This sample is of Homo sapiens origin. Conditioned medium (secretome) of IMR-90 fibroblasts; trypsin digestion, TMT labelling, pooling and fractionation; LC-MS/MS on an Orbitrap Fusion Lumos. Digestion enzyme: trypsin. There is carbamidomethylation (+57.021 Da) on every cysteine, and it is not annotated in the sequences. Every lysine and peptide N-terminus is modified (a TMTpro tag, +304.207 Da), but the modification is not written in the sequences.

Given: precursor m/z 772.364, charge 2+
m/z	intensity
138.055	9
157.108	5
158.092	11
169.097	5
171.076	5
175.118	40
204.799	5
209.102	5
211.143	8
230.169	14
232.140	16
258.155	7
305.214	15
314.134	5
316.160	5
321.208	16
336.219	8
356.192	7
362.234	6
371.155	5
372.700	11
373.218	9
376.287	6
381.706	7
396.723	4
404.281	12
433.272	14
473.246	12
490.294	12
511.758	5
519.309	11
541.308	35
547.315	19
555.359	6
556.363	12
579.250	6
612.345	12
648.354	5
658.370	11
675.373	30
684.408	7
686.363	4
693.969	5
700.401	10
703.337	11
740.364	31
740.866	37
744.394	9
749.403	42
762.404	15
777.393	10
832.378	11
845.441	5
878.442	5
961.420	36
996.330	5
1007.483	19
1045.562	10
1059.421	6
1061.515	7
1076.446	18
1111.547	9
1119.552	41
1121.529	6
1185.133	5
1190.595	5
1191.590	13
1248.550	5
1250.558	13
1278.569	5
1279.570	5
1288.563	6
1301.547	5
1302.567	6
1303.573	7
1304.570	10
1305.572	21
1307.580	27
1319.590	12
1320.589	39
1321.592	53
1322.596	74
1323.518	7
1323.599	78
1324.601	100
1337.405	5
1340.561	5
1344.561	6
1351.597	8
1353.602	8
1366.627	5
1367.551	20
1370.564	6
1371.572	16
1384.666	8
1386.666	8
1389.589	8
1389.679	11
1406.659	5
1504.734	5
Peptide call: VDEETENTM(ox)R, probable
Formula: C55[13C]7H103N15[15N]2O26S; Calculated mass: 1542.7156 Da; Intensity explained: 25%; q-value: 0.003; Protein: Collagen alpha-1(XII) chain (COL12A1, Q99715); Position in protein: 1004-1013; Protein's organism: Homo sapiens; Precursor neutral mass: 1542.713 Da
Identified fragments:
157.108  y1-18
158.092  y1-17
175.118  y1
258.155  y2-64
305.214  tag ion
376.287  a1
404.281  b1
473.246  y4-64
519.309  b2
648.354  b3
703.337  y6-64
740.364  precursor-64^2+
740.866  precursor-64^2+ M+1
749.403  a4
777.393  b4
832.378  y7-64
878.442  b5
961.420  y8-64
1007.483  b6
1076.446  y9-64
1121.529  b7
1351.597  b9-18